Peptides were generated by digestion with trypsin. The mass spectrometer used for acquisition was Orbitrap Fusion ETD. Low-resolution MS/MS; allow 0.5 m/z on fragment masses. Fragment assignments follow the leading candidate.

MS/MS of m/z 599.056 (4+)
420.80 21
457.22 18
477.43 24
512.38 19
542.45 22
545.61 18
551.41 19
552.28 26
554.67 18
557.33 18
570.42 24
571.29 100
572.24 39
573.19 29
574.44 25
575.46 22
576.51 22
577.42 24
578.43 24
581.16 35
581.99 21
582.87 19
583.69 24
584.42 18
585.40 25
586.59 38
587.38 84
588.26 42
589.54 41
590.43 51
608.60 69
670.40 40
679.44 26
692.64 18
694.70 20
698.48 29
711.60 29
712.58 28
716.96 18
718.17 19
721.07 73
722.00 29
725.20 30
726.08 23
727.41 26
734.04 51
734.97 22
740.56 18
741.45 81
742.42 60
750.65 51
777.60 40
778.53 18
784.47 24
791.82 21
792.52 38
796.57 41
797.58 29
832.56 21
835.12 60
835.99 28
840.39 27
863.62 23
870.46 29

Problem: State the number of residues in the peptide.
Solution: Residue count: 21.

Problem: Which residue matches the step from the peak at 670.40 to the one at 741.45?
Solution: They sit 71.05 apart, and that matches alanine (A) (residue mass 71.04).

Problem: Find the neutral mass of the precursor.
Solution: That works out to 2392.195 Da: (m/z − 1.00728) × 4.

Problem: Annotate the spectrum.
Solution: 477.43: b(10)++, 571.29: b(6), 572.24: b(6) M+1, 608.60: y(15)+++, 670.40: y(5), 721.07: y(11)++, 734.04: b(14)++, 741.45: y(6), 750.65: y(19)+++, 777.60: y(12)++, 835.12: y(13)++, 840.39: b(9), 863.62: y(14)++

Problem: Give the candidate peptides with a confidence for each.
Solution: GSLKGQPGDIFHQTWANYFVK [secure]

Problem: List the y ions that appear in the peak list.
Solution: y5, y6, y11, y12, y13, y14, y15 and y19.

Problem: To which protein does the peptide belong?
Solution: Lysosomal acid glucosylceramidase (Gba1, P17439), residues 214 to 234.